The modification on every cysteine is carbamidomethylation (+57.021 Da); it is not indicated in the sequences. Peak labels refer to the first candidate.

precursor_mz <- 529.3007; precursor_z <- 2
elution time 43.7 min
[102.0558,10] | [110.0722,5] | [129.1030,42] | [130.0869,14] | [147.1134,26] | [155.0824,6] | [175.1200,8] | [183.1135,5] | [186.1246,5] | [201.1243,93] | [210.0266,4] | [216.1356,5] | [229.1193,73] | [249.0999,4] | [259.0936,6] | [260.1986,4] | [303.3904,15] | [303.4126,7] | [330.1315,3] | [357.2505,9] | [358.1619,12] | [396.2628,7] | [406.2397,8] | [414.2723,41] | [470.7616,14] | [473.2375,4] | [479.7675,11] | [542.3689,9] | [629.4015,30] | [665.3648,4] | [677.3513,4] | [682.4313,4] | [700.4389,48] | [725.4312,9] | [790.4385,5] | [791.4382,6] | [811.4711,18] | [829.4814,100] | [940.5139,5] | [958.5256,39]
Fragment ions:
| m/z | ion |
|---|---|
| 829.4814 | y8 |
| 201.1243 | a2 |
| 229.1193 | b2 |
| 700.4389 | y7 |
| 129.1030 | y1-H2O |
| 414.2723 | y4 |
| 958.5256 | y9 |
| 629.4015 | y6 |
| 147.1134 | y1 |
| 811.4711 | y8-H2O |
| 470.7616 | y9-H2O++ |
| 130.0869 | y1-NH3 |
| 358.1619 | b3 |
| 479.7675 | y9++ |
| 102.0558 | imm. E |
| 357.2505 | y3 |
| 542.3689 | y5 |
| 406.2397 | y8-H2O++ |
| 396.2628 | y4-H2O |
| 155.0824 | internal-GP |
| 259.0936 | internal-EE |
| 940.5139 | y9-H2O |
| 216.1356 | internal-SK |
| 186.1246 | internal-KG |
| 260.1986 | y2 |
| 682.4313 | y7-H2O |
| 330.1315 | internal-EEA |
Top candidate: VEEASKGPLK
Confidence: 99%
Modified residues: none
Error: +5.0 ppm
Intensity explained: 89%
Bond coverage: 9 of 9
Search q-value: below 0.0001
Protein: Glyceraldehyde-3-phosphate dehydrogenase 1 (Gapdh1, P07486)
Location: 259-268

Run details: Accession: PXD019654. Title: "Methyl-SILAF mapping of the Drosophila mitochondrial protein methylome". Species of origin: Drosophila melanogaster. The digestion used trypsin. Precursors were fragmented using HCD.